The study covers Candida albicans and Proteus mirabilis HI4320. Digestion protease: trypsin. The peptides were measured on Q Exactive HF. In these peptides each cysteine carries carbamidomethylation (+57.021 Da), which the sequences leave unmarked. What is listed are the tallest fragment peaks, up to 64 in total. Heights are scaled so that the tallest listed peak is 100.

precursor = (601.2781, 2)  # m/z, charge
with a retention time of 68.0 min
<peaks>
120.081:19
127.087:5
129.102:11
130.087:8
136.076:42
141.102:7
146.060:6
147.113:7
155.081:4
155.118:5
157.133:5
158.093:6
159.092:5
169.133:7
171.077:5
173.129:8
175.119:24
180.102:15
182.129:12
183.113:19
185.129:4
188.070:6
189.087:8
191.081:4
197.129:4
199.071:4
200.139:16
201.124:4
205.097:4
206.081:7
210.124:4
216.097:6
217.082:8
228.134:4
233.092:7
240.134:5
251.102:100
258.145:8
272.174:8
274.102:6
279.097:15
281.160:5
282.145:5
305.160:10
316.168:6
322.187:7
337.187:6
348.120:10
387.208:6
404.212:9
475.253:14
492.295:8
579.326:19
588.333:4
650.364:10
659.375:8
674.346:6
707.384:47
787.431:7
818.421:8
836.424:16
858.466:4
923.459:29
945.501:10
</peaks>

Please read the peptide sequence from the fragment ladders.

The neutral mass of the precursor (m/z 601.2781, 2+) is 1200.542 Da.

y ions in order from the C-terminus, measured from water plus a proton (19.018):
y1 175.119: +156.101 = R
y2 322.187: +147.068 = F
y4 492.295: +170.108 = maybe A + V, or G + L/I; order not shown
y5 579.326: +87.031 = S
y6 650.364: +71.038 = A
y7 707.384: +57.020 = G
y8 836.424: +129.040 = E
y9 923.459: +87.035 = S
Remainder from the last y ion to MH+: 278.09 = maybe D + Y, or F + M, or M + M(+15.99); order not shown

From these steps alone: {278.09}SEGAS{170.108}FR.

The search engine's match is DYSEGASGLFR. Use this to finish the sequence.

278.09: DY, 278.090 by calculation
170.108: GL, 170.106 by calculation
Whole peptide: calculated 1200.541 Da, measured 1200.542.

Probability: 0.99
Identified fragments:
y1+ 175.119
y2+ 322.187
y4+ 492.295
y5+ 579.326
y6+ 650.364
y7+ 707.384
y8+ 836.424
y9+ 923.459
b2+ 279.097
y1-NH3+ 158.093
y2-NH3+ 305.160
y5-H2O++ 281.160
y8-H2O+ 818.421
b3-H2O+ 348.120
a2+ 251.102
SE-CO internal 189.087
SE-H2O internal 199.071
GAS internal 216.097
SE internal 217.082
SGL-H2O internal 240.134
SGL internal 258.145
SEG internal 274.102
imm F 120.081
imm Y 136.076